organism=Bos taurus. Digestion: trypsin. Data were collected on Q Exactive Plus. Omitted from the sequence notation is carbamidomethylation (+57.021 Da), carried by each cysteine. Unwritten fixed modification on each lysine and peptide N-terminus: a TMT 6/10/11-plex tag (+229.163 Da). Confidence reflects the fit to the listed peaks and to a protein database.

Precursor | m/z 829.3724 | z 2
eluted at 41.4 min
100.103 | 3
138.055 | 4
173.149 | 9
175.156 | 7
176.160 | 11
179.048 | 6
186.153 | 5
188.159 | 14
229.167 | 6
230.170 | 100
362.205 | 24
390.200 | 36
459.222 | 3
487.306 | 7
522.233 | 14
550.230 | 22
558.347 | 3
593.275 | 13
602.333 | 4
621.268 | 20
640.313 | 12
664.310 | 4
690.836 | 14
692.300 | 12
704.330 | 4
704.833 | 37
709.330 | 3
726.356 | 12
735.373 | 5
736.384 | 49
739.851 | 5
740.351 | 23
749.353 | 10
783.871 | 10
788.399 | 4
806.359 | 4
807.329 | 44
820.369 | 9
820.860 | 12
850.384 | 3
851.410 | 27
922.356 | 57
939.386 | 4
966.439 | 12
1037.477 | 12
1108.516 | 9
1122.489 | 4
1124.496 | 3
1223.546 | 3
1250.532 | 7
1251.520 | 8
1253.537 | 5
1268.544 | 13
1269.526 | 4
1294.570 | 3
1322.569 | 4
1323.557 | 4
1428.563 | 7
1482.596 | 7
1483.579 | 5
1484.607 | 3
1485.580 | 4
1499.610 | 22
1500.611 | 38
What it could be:
1. CCAADDKEAC [0.99]
Backbone bonds with an ion: 9 of 9
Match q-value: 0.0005
Organism: Bos taurus
Measured neutral mass: 1656.730 Da
Order not shown by the fragments: none
Ions assigned: 179.05 y1, 736.38 y4, 851.41 y5, 966.44 y6, 1037.48 y7, 1108.52 y8, 1268.54 y9, 390.20 b1, 550.23 b2, 621.27 b3, 692.30 b4, 807.33 b5, 922.36 b6, 640.31 b7++, 704.83 b8++, 740.35 b9++, 1250.53 y9-H2O, 1251.52 y9-NH3, 362.21 a1, 522.23 a2, 593.28 a3, 664.31 a4, 820.37 parent-H2O++, 820.86 parent-NH3++, 487.31 int KE, 558.35 int KEA, 602.33 int DKE, 230.17 intact tag